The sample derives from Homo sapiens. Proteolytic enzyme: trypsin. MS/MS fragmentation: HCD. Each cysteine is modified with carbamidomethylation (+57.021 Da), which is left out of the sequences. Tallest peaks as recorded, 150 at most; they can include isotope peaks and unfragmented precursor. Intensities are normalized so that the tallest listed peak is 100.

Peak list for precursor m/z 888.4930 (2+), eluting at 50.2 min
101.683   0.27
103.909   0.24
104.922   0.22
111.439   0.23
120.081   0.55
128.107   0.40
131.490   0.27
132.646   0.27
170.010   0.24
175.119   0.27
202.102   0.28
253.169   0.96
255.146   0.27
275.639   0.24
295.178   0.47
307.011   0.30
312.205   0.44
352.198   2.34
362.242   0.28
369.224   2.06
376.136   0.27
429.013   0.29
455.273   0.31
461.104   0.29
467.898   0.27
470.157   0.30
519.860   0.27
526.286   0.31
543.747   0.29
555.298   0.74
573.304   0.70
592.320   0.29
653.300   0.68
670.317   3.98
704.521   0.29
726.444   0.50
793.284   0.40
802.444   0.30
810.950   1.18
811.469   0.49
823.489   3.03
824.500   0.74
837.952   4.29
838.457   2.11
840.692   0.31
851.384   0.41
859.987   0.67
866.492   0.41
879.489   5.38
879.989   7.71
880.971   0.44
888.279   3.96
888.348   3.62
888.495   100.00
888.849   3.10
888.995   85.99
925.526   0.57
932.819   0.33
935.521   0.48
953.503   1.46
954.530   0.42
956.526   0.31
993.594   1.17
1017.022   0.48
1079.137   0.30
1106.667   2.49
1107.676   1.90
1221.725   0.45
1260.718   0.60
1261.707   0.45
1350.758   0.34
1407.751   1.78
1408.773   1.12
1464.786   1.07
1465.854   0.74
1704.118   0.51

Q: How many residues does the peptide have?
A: Residues: 15.

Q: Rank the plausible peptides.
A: [Acetyl]-LRNEDLGLPPLFPPR 99%

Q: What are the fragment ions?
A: 175.12 y1; 369.22 y3; 726.44 y6; 823.49 y7; 993.59 y9; 1106.67 y10; 1221.73 y11; 1350.76 y12; 1464.79 y13; 810.95 y14++; 312.21 b2; 555.30 b4; 670.32 b5; 953.50 b8; 1260.72 b11; 1407.75 b12; 255.15 y2-NH3; 352.20 y3-NH3; 802.44 y14-NH3++; 295.18 b2-NH3; 653.30 b5-NH3; 128.11 a1; 879.49 prec-H2O++; 879.99 prec-NH3++; 888.50 prec++; 120.08 imm. F; 889.00 prec++ isotope; 1107.68 y10 isotope

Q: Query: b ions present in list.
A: b2, b4, b5, b8, b11 and b12.

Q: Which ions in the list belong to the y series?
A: y1, y3, y6, y7, y9, y10, y11, y12, y13 and y14.

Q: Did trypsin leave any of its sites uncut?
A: After R2; 1 in total.

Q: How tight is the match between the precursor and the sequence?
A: Error in ppm: -0.9 (calculated m/z 888.4938).